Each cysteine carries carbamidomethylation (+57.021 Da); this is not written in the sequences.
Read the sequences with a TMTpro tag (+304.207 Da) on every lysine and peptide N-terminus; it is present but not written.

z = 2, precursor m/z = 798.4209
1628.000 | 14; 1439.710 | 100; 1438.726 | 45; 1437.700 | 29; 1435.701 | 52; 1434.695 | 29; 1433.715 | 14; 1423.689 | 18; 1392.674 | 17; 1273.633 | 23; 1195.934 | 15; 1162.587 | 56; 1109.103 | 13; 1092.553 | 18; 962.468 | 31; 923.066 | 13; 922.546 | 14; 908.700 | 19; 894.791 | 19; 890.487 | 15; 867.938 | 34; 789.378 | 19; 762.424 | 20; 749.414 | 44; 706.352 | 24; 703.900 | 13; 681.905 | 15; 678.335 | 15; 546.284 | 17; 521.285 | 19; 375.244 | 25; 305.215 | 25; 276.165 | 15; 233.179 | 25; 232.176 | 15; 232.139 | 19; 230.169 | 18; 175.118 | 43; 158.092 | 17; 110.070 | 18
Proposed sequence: ESLQQMAEVTR (99%)
Mods: only the fixed ones
Chemical formula: C60[13C]7H115N17[15N]2O23S
Share of listed intensity explained: 28%
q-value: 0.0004
Protein: Glucosidase 2 subunit beta (PRKCSH, P14314)
Location: 125-135
Organism: Homo sapiens
Precursor neutral mass: 1594.827 Da
Order not shown by the fragments: M6-A7, E8-V9
Peak labels:
1628.000 | 14 [none]; 1439.710 | 100 [none]; 1438.726 | 45 [none]; 1437.700 | 29 [none]; 1435.701 | 52 [none]; 1434.695 | 29 [none]; 1433.715 | 14 [none]; 1423.689 | 18 [none]; 1392.674 | 17 [none]; 1273.633 | 23 [none]; 1195.934 | 15 [none]; 1162.587 | 56 [y10]; 1109.103 | 13 [none]; 1092.553 | 18 [b7]; 962.468 | 31 [y8]; 923.066 | 13 [none]; 922.546 | 14 [none]; 908.700 | 19 [none]; 894.791 | 19 [none]; 890.487 | 15 [b5]; 867.938 | 34 [none]; 789.378 | 19 [none]; 762.424 | 20 [b4]; 749.414 | 44 [none]; 706.352 | 24 [y6]; 703.900 | 13 [none]; 681.905 | 15 [none]; 678.335 | 15 [none]; 546.284 | 17 [none]; 521.285 | 19 [b2]; 375.244 | 25 [none]; 305.215 | 25 [intact tag]; 276.165 | 15 [y2]; 233.179 | 25 [none]; 232.176 | 15 [none]; 232.139 | 19 [none]; 230.169 | 18 [none]; 175.118 | 43 [y1]; 158.092 | 17 [y1-NH3]; 110.070 | 18 [none]

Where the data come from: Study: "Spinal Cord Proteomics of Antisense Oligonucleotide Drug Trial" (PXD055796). Biological source: Homo sapiens. Sample details: run type: fraction series; material: spinal cord tissue; extract: high-pH reversed-phase peptide fraction; fraction: 62. The proteins underwent trypsin digestion. Fragmentation by HCD; spectra measured on Orbitrap Astral.